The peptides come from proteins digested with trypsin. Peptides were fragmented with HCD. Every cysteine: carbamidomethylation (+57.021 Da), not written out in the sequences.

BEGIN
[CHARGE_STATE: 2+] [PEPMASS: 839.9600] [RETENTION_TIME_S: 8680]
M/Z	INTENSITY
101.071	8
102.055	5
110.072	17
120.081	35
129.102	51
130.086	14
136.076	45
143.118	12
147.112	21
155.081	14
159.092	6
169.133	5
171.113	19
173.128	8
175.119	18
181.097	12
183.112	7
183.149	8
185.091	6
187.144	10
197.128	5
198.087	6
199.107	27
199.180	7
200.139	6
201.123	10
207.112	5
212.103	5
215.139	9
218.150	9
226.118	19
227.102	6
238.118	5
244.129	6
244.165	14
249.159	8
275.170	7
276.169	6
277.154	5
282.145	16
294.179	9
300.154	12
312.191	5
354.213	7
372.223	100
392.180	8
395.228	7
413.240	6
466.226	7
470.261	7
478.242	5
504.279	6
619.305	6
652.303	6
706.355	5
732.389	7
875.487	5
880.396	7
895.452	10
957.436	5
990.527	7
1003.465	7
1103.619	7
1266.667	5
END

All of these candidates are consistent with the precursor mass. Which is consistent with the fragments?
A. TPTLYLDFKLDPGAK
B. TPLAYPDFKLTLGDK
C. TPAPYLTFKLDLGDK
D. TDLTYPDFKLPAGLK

The answer is A, TPTLYLDFKLDPGAK. Count of matched b and y ions: 11 for A, 3 for B, 2 for C and 1 for D.

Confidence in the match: near certain, 99%
Assignments: 147.112 [y1], 218.150 [y2], 275.170 [y3], 372.223 [y4], 875.487 [y8], 990.527 [y9], 1103.619 [y10], 1266.667 [y11], 199.107 [b2], 300.154 [b3], 413.240 [b4], 129.102 [y1-H2O], 130.086 [y1-NH3], 200.139 [y2-H2O], 201.123 [y2-NH3], 354.213 [y4-H2O], 732.389 [y13-NH3++], 181.097 [b2-H2O], 282.145 [b3-H2O], 395.228 [b4-H2O], 171.113 [a2], 155.081 [PG internal], 187.144 [TL-CO internal], 197.128 [TL-H2O internal], 215.139 [TL internal], 226.118 [PGA internal], 249.159 [LY-CO internal], 276.169 [FK internal], 277.154 [LY internal], 294.179 [PTL-H2O internal], 312.191 [PTL internal], 392.180 [YLD internal], 504.279 [LDFK internal], 120.081 [Imm-F], 136.076 [Imm-Y]